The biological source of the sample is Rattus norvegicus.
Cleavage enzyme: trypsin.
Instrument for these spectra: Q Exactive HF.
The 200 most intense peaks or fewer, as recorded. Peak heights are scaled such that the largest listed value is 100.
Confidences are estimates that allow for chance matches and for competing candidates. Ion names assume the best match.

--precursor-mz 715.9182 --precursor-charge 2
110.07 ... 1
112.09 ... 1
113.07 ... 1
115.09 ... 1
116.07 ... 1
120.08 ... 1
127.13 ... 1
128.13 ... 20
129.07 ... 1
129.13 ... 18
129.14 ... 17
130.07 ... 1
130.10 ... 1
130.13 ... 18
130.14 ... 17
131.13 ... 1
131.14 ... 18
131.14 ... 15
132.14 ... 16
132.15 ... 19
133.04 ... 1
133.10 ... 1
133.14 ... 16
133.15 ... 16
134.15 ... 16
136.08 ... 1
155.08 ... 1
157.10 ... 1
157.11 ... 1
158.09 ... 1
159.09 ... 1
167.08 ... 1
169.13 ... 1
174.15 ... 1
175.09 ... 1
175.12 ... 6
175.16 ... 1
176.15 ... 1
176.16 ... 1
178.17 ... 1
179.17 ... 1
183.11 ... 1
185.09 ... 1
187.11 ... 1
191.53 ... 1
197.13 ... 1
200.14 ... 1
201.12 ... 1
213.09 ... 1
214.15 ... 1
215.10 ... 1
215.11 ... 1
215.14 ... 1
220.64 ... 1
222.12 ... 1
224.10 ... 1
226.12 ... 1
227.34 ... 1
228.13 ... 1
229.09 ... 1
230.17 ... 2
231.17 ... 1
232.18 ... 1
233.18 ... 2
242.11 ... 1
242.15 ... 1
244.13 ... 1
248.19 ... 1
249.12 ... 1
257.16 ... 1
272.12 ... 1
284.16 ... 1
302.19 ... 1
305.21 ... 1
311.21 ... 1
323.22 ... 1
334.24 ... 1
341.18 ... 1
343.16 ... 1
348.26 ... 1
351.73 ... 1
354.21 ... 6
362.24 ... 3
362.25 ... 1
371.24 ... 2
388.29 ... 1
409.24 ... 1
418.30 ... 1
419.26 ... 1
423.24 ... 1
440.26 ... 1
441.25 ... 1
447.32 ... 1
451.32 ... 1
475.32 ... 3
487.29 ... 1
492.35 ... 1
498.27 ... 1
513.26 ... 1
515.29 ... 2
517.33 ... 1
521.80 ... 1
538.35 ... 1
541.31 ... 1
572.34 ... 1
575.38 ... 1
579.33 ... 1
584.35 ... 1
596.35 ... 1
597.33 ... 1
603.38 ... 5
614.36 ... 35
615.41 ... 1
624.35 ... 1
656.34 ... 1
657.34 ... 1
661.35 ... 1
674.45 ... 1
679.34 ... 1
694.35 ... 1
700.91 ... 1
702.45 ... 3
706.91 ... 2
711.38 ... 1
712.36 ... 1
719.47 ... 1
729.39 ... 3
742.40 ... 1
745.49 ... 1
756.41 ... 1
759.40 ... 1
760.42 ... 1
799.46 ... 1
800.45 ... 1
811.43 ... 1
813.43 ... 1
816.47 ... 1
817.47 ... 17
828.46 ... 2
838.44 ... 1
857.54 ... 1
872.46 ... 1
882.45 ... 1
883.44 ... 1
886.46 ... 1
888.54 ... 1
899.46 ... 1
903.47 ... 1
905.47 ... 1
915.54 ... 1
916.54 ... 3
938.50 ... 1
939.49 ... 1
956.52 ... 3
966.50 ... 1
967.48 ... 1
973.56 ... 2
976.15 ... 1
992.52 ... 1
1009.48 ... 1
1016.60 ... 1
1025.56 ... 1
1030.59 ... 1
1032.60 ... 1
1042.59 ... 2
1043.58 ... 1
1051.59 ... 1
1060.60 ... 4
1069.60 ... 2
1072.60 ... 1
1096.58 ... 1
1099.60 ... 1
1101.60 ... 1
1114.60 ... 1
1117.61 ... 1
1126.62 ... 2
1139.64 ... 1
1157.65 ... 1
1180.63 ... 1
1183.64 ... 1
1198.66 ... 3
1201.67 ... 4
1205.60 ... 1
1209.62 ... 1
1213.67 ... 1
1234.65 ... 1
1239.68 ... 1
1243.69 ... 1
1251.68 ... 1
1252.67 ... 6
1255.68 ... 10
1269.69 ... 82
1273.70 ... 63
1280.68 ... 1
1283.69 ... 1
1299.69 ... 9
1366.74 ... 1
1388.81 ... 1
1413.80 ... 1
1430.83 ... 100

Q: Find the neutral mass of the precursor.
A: Evaluating 2 × (m/z − 1.00728) gives 1429.822 Da.

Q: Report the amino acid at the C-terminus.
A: Arginine [R].

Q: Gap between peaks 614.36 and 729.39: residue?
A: Gap 115.03: aspartate (D), residue mass 115.03.

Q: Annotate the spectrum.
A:
1430.83,parent
614.36,y6
128.13,reporter ion
132.15,reporter ion
131.14,reporter ion
129.13,reporter ion
130.13,reporter ion
129.14,reporter ion
130.14,reporter ion
817.47,b5
133.14,reporter ion
133.15,reporter ion
134.15,reporter ion
132.14,reporter ion
131.14,reporter ion
354.21,y3-NH3
175.12,y1
603.38,b3
1060.60,b8
475.32,b2
956.52,y9
362.24,b1
729.39,y7
702.45,b4
916.54,b6
515.29,y5
828.46,y8
1069.60,y10
371.24,y3
973.56,b7
706.91,parent-H2O++
1042.59,b8-H2O
305.21,cleaved tag
1239.68,b10-NH3
1032.60,a8
447.32,a2
712.36,y7-NH3
441.25,y4-NH3
596.35,y6-H2O
674.45,a4
597.33,y6-NH3
257.16,y2-NH3
939.49,y9-NH3
158.09,y1-NH3
112.09,imm R-NH3
498.27,y5-NH3
888.54,a6
575.38,a3
157.11,y1-H2O
343.16,int(QVD)
938.50,y9-H2O
341.18,int(VGSP)
224.10,int(GSP-H2O)
800.45,b5-NH3
127.13,reporter ion
284.16,int(SPV)
440.26,y4-H2O
711.38,y7-H2O
334.24,a1
1157.65,b9
226.12,int(VGS-H2O)
1139.64,b9-H2O
1051.59,y10-H2O
272.12,int(DVG)
242.11,int(GSP)
811.43,y8-NH3
799.46,b5-H2O
244.13,int(VGS)

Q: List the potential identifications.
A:
1. (+304.21)-GLQVDVGSPVR, 0.99

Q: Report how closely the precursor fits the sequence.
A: Expected m/z 715.9180; deviation +0.3 ppm.

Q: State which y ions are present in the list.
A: y1, y3, y5, y6, y7, y8, y9 and y10.